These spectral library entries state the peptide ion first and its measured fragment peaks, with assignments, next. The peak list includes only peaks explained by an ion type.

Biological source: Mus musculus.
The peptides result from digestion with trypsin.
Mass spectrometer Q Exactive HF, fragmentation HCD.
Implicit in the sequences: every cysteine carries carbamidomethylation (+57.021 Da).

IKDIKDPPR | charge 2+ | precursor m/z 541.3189
175.1185 27 y1
242.1847 6 b2
244.1274 2 internal KD
255.1430 2 y2-17
272.1710 2 y2
351.2099 6 y3-18
352.1975 2 y3-17
357.2097 12 b3
369.2234 100 y3
472.2392 3 internal DIKD
484.2539 3 y4
484.7774 3 y8(2+)
612.3450 3 y5
695.4070 6 b6-18
713.4163 3 b6
725.4312 5 y6
840.4508 16 y7
Posterior probability: 99%